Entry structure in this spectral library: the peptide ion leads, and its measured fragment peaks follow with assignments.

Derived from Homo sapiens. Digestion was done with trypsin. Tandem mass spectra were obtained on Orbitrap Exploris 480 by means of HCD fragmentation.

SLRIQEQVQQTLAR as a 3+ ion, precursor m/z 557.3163
954.537(2239) (b8),932.475(1057),
926.541(2629) (a8),874.966(1005),
855.467(7607) (b7),839.452(1531),
830.449(1576),827.474(2328) (a7),
825.445(1114),815.477(2803) (y7),
803.926(1103),768.410(1221),
757.395(1849),747.373(1583),
727.407(5308) (b6),718.875(1377),
718.382(1143),716.404(9326) (y6),
699.384(4602) (y6-NH3),698.396(1257) (y6-H2O),
683.378(1752),676.341(2065),
670.363(1604),612.348(1691),
598.369(4028) (b5),588.346(7056) (y5),
571.320(1912) (y5-NH3),570.339(1224) (y5-H2O),
520.254(2301),460.287(4458) (y4),
456.259(1903),428.236(1393) (b7++),
372.722(1504),364.208(1846) (b6++),
359.240(2123) (y3),357.226(1697) (b3),
349.701(1559) (y6-H2O++),297.120(964),
246.156(1908) (y2),244.167(1104),
240.098(1494),229.129(1064) (y2-NH3),
228.477(2273),226.119(1174),
219.080(2018),215.138(1615) (internal TL),
201.123(1282) (b2),199.180(1346),
191.084(2004),187.144(3616) (internal TL-CO),
186.088(956),175.118(4380) (y1),
173.128(3779) (a2),169.061(980),
159.092(2001),147.113(2458),
143.081(2405),142.123(1054),
136.075(2961),130.086(1708),
130.065(1055),129.102(10000),
129.066(1648),120.081(5576)
How sure: 0.99